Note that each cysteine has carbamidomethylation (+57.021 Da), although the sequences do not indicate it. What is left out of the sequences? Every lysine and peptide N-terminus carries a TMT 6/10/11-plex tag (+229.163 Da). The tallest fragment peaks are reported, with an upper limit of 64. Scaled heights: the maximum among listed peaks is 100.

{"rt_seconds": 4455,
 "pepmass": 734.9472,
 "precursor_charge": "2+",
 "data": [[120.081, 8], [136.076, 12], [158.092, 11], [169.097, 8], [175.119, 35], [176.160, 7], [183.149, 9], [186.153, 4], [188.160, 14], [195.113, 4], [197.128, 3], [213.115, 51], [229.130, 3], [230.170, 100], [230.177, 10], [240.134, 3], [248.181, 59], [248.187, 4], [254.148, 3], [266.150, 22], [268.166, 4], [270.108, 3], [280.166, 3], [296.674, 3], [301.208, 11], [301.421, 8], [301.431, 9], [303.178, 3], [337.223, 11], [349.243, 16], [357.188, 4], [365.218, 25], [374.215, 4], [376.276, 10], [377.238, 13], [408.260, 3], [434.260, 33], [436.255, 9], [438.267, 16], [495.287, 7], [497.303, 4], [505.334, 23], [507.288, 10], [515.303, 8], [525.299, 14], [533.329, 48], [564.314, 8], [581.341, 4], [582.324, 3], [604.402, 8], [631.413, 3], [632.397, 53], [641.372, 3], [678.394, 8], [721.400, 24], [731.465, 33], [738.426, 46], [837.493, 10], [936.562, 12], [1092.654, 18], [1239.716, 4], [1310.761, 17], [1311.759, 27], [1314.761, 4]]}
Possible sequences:
* FGVVVPPAVAGAR	near certain, 99%
Elemental formula: C66[13C]4H114N17[15N]O16
Monoisotopic mass: 1467.8765 Da
Share of listed intensity explained: 61%
Bond coverage: 9 of 12
From protein: Laforin (Epm2a, Q9WUA5)
Protein positions: 5-17
Order taken from the database: P7-V9, G11-A12
Assigned peaks: 120.081 [immonium F], 158.092 [y1-17], 169.097 [int. PA], 175.119 [y1], 195.113 [int. PP], 197.128 [int. VP], 229.130 [y2-17], 230.170 [cleaved tag], 266.150 [int. PPA], 268.166 [int. PAV], 303.178 [y3], 349.243 [a1], 357.188 [y4-17], 365.218 [int. VPPA], 374.215 [y4], 377.238 [b1], 434.260 [b2], 436.255 [int. PPAVA], 505.334 [a3], 533.329 [b3], 604.402 [a4], 632.397 [b4], 641.372 [y7], 721.400 [y8-17], 731.465 [b5], 738.426 [y8], 837.493 [y9], 936.562 [y10], 1092.654 [y12]

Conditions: Taxon: Mus musculus. The sample: run type: fraction series; material: hippocampus; time: 12 months of age; extract: RIPA-insoluble fraction (8 M urea, 2% SDS); tmt mix: wild type and N40K transgenic; fraction: 32. Proteolysis: trypsin. Fragment spectra were generated by HCD and measured on Q Exactive HF.